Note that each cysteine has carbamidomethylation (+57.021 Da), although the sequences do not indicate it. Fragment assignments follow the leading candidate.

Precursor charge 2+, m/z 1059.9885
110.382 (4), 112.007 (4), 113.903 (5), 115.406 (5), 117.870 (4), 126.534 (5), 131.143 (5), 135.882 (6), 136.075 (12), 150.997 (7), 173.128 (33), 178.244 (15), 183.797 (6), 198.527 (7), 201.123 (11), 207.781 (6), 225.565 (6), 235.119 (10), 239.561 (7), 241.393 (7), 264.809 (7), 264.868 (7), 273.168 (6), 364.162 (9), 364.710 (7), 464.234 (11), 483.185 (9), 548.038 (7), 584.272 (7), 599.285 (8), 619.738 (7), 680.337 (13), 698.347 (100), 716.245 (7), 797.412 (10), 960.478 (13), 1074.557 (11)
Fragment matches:
| m/z | ion |
|---|---|
| 464.234 | y_4 |
| 698.347 | y_6 |
| 797.412 | y_7 |
| 960.478 | y_8 |
| 201.123 | b_2 |
| 584.272 | y_5-NH3 |
| 680.337 | y_6-H2O |
| 173.128 | a_2 |
| 235.119 | int(PH) |
| 364.162 | int(PHE) |
| 136.075 | Y immonium |
Plausible peptides:
  SIYDGM(ox)DTFLYVPHETSK (90%)
Modified residues: oxidation on M6
Calculated mass: 2117.9616 Da
Error: +0.4 ppm
Matched intensity: 57%
Cleavages seen: 5 of 17
Observed mass: 2117.962 Da

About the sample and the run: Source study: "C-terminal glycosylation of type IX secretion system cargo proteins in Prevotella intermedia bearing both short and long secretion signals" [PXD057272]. The sample derives from Prevotella intermedia ATCC 25611 = DSM 20706. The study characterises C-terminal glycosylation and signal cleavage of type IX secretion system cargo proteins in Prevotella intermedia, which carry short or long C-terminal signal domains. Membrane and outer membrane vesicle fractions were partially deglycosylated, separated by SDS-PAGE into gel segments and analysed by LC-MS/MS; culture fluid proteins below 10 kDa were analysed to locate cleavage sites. The sample: strain: ATCC 25611; medium: brain-heart infusion and tryptic soy broth with hemin, vitamin K and cysteine; time: 24 h growth. Protease used: trypsin. MS instrument: Orbitrap Fusion Lumos.